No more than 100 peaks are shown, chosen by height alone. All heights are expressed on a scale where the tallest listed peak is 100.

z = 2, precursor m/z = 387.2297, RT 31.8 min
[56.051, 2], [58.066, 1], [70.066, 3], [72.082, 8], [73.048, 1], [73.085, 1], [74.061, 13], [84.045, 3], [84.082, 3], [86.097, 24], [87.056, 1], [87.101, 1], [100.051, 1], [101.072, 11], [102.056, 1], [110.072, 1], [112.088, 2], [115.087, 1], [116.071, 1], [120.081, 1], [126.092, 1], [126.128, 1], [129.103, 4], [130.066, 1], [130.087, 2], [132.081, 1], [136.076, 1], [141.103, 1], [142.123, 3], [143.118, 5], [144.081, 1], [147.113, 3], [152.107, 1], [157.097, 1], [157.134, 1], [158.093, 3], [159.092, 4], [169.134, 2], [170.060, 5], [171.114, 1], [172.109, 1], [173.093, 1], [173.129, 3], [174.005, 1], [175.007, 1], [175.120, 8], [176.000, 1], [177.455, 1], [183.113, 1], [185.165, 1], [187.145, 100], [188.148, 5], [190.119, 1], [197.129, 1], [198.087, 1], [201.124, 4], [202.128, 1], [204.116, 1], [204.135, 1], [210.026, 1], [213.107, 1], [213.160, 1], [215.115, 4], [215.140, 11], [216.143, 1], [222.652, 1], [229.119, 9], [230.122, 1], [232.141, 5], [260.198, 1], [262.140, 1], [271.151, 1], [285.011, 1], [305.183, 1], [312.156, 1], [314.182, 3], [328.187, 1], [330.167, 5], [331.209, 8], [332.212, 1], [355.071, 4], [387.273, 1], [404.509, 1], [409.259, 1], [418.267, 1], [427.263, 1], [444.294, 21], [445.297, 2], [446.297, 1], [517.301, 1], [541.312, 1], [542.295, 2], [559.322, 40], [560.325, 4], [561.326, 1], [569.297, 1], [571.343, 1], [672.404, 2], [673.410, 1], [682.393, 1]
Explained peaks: immonium V (72.082), immonium V iso1 (73.085), a1 (74.061), immonium L/I (86.097), immonium L/I iso1 (87.101), immonium R-NH3 (112.088), internal VG-CO (129.103), internal VG (157.097), y1-NH3 (158.093), y1 (175.120), internal LV-CO (185.165), a2 (187.145), a2 iso1 (188.148), b2-H2O (197.129), internal LD-CO (201.124), internal LD-CO iso1 (202.128), internal LV (213.160), y2-NH3 (215.115), b2 (215.140), b2 iso1 (216.143), y4²⁺ (222.652), internal LD (229.119), internal LD iso1 (230.122), y2 (232.141), b3-H2O (312.156), y3-NH3 (314.182), internal DLV (328.187), b3 (330.167), y3 (331.209), y3 iso1 (332.212), y4 (444.294), y4 iso1 (445.297), y4 iso2 (446.297), y5-H2O (541.312), y5-NH3 (542.295), y5 (559.322), y5 iso1 (560.325), y5 iso2 (561.326), y6 (672.404), y6 iso1 (673.410)
Sequence: TLDLVGR
Est. probability: 95%
Close rivals: none in contention
Explained intensity: 78%
Bond coverage: 6 of 6
Order not shown by the fragments: none

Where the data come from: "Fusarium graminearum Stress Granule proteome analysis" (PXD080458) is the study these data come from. Taxonomy: Fusarium graminearum. The sample: extract: stress granule-enriched fraction. Proteolysis was carried out with trypsin. Data were collected on Q Exactive.